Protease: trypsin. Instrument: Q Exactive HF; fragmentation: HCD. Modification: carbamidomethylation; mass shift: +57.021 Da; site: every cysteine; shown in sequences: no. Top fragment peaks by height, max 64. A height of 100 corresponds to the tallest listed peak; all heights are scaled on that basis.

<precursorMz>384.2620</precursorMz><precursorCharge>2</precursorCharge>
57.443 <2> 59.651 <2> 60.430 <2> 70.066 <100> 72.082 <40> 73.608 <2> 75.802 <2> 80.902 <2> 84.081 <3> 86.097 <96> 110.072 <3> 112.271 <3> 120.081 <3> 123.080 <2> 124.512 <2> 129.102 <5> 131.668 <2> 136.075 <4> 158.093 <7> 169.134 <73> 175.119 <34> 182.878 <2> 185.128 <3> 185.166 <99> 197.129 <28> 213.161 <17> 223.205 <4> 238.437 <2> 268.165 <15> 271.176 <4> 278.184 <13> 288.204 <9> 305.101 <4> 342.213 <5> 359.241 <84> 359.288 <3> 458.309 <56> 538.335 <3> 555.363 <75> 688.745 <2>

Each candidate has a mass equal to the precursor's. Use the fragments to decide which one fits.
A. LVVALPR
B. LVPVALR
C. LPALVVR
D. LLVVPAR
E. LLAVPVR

B. Ion matches (b and y): 4 for A, 7 for B, 1 for C, 2 for D and 2 for E.

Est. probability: 98%
Matched peaks: 70.066 (immonium P), 185.166 (a2+), 86.097 (immonium L/I), 359.241 (y3+), 555.363 (y5+), 169.134 (internal-VP-CO), 458.309 (y4+), 72.082 (immonium V), 175.119 (y1+), 197.129 (internal-VP), 213.161 (b2+), 268.165 (internal-PVA), 278.184 (y5++), 288.204 (y2+), 158.093 (y1-NH3+), 342.213 (y3-NH3+), 271.176 (y2-NH3+), 538.335 (y5-NH3+), 185.128 (internal-AL)